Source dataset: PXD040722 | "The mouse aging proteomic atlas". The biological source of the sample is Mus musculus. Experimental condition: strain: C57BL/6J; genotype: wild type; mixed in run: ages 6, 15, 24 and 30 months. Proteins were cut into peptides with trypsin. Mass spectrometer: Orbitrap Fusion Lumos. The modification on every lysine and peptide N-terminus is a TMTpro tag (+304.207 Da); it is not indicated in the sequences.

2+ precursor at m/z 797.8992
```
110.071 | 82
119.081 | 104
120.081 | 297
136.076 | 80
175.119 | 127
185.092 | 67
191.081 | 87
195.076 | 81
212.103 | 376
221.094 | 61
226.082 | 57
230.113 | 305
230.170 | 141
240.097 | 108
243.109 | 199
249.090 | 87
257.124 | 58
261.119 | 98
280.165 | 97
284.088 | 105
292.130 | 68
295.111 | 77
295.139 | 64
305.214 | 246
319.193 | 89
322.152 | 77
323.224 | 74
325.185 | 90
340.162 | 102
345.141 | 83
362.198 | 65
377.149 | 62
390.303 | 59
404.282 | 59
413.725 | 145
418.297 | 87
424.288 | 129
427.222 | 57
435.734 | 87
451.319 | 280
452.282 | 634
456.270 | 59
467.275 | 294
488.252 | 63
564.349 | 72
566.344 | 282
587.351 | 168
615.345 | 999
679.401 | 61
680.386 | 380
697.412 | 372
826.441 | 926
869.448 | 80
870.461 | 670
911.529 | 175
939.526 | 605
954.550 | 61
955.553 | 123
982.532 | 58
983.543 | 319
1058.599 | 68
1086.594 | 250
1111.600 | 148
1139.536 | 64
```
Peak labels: 615.35 = b2, 826.44 = b4, 452.28 = b1, 939.53 = b5, 120.08 = F immonium, 1086.59 = b6, 305.21 = cleaved tag, 243.11 = y2-H2O, 911.53 = a5, 587.35 = a2, 424.29 = a1, 261.12 = y2, 325.19 = internal PNL, 345.14 = y3-NH3, 136.08 = Y immonium, 1058.60 = a6, 488.25 = internal YPNL, 377.15 = internal M[+15.9949]TQ
Suggested sequence: FYPNLFM[+15.9949]TQN
Certainty: high
Modifications: oxidation on M7
Chemical formula: C68[13C]7H108N14[15N]2O20S
Matched intensity: 45%
Bond coverage: 6 of 9
Organism: Mus musculus
Measured neutral mass: 1593.784 Da
Residues the ladder does not order: P3-N4, M7-T8, Q9-N10